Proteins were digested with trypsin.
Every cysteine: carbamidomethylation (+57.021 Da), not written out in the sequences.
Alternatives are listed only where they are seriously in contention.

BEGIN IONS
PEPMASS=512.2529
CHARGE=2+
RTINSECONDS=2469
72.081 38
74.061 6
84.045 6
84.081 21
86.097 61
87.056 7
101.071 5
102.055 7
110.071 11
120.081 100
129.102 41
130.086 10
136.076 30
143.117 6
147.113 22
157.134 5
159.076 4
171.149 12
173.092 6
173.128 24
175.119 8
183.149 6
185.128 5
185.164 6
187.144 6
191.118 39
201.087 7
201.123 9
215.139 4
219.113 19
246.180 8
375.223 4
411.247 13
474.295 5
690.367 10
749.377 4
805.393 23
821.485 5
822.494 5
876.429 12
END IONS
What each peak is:
m/z 147.113: y1 +K
m/z 246.180: y2 +V
m/z 375.223: y3 +E
m/z 474.295: y4 +V
m/z 690.367: y6 +SE
m/z 805.393: y7 +N(deam)
m/z 876.429: y8 +A
m/z 219.113: b2 +FA
m/z 129.102: y1-H2O
m/z 130.086: y1-NH3
m/z 191.118: a2
m/z 72.081: immonium V
m/z 84.045: immonium E-H2O
m/z 84.081: immonium K-NH3
m/z 102.055: immonium E
m/z 120.081: immonium F
Possible identities:
1) FAN(deam)SEVEVK | 99%
Theoretical neutral mass: 1022.4920 Da | Precursor mass error: -0.8 ppm | Share of listed intensity explained: 59% | Protein: Carboxypeptidase A1 (CPA1, P15085) | Protein positions: 279-287 | Order not fixed by the main ion series: S4-E5